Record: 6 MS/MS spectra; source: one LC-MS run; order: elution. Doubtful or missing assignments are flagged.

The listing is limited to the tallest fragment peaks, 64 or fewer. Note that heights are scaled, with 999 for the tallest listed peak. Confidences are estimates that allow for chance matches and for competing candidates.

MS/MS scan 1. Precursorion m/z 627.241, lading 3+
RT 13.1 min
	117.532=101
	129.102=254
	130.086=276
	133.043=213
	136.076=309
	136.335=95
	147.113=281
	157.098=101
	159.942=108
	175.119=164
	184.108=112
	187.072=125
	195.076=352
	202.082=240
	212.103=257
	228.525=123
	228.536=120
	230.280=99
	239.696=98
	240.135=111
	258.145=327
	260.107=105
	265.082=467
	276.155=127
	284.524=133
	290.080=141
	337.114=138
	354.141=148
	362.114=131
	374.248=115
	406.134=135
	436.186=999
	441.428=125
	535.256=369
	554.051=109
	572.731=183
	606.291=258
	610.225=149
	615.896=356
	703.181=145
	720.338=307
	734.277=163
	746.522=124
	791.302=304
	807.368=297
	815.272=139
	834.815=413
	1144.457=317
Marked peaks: 129.102: y1-H2O, 130.086: y1-NH3, 133.043: C(cam) immonium, 136.076: Y immonium, 147.113: y1, 184.108: a2, 195.076: b2-NH3, 202.082: internal SN, 212.103: b2, 258.145: y2-H2O, 260.107: internal VC[Carbamidomethyl], 276.155: y2, 290.080: internal C[Carbamidomethyl]E, 362.114: internal SNC[Carbamidomethyl], 436.186: y3, 535.256: y4, 572.731: y10(2+), 606.291: y5, 720.338: y6, 734.277: y12(2+), 791.302: y13(2+), 807.368: y7, 834.815: y14(2+), 1144.457: y10
Best hit: NPSNC[Carbamidomethyl]YGEESNAVC[Carbamidomethyl]EK + a sodium ion in place of a proton (+21.982 Da) (site open) (90%)

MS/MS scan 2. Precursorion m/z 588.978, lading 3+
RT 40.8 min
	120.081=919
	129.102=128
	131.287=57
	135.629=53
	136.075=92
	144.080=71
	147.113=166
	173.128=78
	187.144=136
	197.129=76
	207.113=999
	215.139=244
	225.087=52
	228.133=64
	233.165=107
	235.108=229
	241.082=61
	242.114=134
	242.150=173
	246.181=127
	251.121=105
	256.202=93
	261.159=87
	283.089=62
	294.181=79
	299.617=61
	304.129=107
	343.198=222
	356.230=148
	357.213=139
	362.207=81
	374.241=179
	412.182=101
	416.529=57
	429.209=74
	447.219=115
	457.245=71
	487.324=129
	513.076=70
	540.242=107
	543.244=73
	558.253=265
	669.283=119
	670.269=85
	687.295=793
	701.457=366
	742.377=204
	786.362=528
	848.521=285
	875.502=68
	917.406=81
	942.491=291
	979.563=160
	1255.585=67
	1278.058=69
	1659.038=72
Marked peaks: 120.081: F immonium, 129.102: y1-H2O, 147.113: y1, 187.144: internal LT-CO, 197.129: internal LT-H2O, 215.139: internal LT, 228.133: internal QV, 233.165: internal FL-CO, 242.114: b2, 242.150: internal IQ, 246.181: y2, 261.159: internal FL, 343.198: internal TIQ, 356.230: y3-H2O, 357.213: y3-NH3, 362.207: internal FLT, 374.241: y3, 412.182: b4-H2O, 487.324: y4, 540.242: b5-H2O, 543.244: internal PTSQE, 558.253: b5, 669.283: b6-H2O, 670.269: b6-NH3, 687.295: b6, 701.457: y6, 786.362: b7, 848.521: y7, 917.406: b8, 979.563: y8
Best hit: [Carbamidomethyl]-SPTSQEVMFLTIQVK (70%)

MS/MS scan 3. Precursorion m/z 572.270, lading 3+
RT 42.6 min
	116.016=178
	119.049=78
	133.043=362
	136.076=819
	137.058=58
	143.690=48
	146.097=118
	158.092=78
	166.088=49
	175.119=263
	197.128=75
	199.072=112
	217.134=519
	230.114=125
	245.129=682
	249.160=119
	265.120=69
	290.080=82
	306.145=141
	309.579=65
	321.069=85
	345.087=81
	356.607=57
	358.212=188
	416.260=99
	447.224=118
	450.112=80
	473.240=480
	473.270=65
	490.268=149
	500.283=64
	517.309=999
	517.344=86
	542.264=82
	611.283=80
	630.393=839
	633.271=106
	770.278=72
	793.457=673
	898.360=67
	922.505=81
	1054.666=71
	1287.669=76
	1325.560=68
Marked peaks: 133.043: C(cam) immonium, 136.076: Y immonium, 158.092: y1-NH3, 175.119: y1, 217.134: a2, 230.114: internal TQ, 245.129: b2, 290.080: internal C[Carbamidomethyl]E, 321.069: internal C[Carbamidomethyl]C[Carbamidomethyl], 358.212: b3, 416.260: y3, 450.112: internal C[Carbamidomethyl]C[Carbamidomethyl]E, 473.240: b4, 500.283: y4-NH3, 517.309: y4, 630.393: y5, 633.271: b5, 793.457: y6, 922.505: y7
Best hit: [Delta:H(2)C(2)]-AFLDC[Carbamidomethyl]C[Carbamidomethyl]EYITQLR (90%)

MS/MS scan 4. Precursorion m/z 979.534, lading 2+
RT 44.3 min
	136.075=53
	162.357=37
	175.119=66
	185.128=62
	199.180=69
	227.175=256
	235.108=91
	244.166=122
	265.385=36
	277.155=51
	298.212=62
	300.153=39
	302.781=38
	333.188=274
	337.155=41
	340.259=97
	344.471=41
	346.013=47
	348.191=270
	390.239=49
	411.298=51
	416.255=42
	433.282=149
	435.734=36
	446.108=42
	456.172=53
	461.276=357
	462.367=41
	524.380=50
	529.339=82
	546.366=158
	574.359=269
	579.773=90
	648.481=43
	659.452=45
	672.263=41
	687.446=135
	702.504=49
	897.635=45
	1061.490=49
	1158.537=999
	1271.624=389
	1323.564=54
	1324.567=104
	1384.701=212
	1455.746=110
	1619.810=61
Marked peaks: 136.075: Y immonium, 175.119: y1, 185.128: internal AI, 199.180: a2, 227.175: b2, 235.108: internal YA, 277.155: internal IY, 298.212: internal AIL, 333.188: y3, 340.259: b3, 348.191: internal IYA, 390.239: internal LIY, 461.276: internal LIYA, 546.366: a5, 574.359: b5, 579.773: y11(2+), 659.452: a6, 687.446: b6, 1061.490: y10, 1158.537: y11, 1271.624: y12, 1384.701: y13, 1455.746: y14
Best hit: LLIYAILPDGEVVGD[Carbamidomethyl]SAR (25%); LLIYAILPD[Carbamidomethyl]GEVVGDSAR (25%); LLIYAILPDGE[Carbamidomethyl]VVGDSAR (20%)
Same sequence; the site is what is uncertain.

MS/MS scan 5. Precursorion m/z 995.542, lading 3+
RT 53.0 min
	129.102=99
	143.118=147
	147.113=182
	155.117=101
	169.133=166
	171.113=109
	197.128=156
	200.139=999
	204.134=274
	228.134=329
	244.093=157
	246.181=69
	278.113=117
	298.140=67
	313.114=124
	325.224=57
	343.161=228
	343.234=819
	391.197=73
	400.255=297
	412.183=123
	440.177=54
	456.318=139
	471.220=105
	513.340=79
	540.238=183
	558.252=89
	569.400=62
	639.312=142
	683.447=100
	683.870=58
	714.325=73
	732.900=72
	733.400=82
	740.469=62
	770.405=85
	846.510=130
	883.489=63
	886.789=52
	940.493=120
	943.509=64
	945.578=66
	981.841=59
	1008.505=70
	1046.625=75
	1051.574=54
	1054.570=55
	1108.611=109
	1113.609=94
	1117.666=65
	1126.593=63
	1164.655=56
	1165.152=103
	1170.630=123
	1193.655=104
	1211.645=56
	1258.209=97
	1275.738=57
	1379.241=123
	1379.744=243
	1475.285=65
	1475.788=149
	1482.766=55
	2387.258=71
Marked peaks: 129.102: y1-H2O, 147.113: y1, 169.133: internal PV-CO, 197.128: internal PV, 200.139: a2, 228.134: b2, 244.093: internal DQ, 246.181: y2, 278.113: internal YN, 298.140: internal PEA, 325.224: y3-H2O, 343.161: b3, 343.234: y3, 391.197: internal YNL, 456.318: y4, 471.220: b4, 540.238: b5-H2O, 558.252: b5, 569.400: y5, 639.312: b6-H2O, 683.447: y6, 770.405: b7, 846.510: y7, 883.489: b8, 945.578: y8, 1046.625: y9, 1051.574: y19(2+), 1117.666: y10, 1164.655: y21(2+), 1165.152: y21(2+) isotope, 1170.630: b10, 1275.738: y12, 1379.241: y25(2+), 1379.744: y25(2+) isotope
Best hit: [Carbamidomethyl]-AVDQSVLLMRPEAELSAATVYNLLPVK (75%)

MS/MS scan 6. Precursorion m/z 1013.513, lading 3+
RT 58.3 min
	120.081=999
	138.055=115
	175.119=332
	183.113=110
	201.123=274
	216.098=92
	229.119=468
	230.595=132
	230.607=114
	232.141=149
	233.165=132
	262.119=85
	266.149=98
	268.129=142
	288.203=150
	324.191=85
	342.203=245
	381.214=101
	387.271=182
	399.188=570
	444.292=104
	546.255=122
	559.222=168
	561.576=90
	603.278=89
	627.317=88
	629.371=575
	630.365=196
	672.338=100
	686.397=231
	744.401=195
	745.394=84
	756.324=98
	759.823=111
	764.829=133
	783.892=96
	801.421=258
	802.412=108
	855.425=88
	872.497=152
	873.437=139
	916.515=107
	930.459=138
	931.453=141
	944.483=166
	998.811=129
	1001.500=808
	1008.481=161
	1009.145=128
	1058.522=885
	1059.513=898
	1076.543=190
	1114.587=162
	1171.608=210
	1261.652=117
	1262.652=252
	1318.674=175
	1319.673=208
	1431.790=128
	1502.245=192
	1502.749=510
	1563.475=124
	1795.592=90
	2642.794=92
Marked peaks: 120.081: F immonium, 175.119: y1, 201.123: a2, 229.119: b2, 262.119: internal FN, 288.203: y2, 324.191: b3-H2O, 342.203: b3, 387.271: y3, 603.278: internal PSVD[Carbamidomethyl]F, 629.371: y6, 672.338: b6-H2O, 744.401: y7, 745.394: y14-H2O(2+), 855.425: y8-H2O, 873.437: y8, 916.515: b8, 944.483: y9, 1001.500: y10, 1059.513: b9-NH3, 1076.543: b9, 1114.587: y11, 1261.652: y12
Best hit: EVIFNSLLC[Carbamidomethyl]PSVD[Carbamidomethyl]FVFLGAEDGGQVLR (35%); EVIFNSLLC[Carbamidomethyl]PSVDFVFLGAED[Carbamidomethyl]GGQVLR (15%); EVIFNSLLC[Carbamidomethyl]PSVDFVFLGAE[Carbamidomethyl]DGGQVLR (10%)
Same sequence; the site is what is uncertain.

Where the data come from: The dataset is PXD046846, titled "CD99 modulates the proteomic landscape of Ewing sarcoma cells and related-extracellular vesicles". The sample originates from Homo sapiens. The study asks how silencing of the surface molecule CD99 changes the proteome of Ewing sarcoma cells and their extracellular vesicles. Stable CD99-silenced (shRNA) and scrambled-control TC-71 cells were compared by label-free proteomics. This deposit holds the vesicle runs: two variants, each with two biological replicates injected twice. Vesicles precipitated from 24 h conditioned medium (vesicle-depleted serum) with ExoQuick-TC, desalted, RIPA lysis, acetone precipitation, reduction/alkylation, trypsin digestion; C18 UHPLC, Q Exactive Plus, positive mode, data-dependent top 10 HCD, label-free MaxQuant quantification. Sample details: strain: TC-71; material: extracellular vesicles from cell culture medium; health: Ewing sarcoma; medium: IMDM with 10% vesicle-depleted fetal bovine serum; time: 24 h conditioning; extract: RIPA lysate, tryptic digest. Peptides were produced with trypsin as the protease.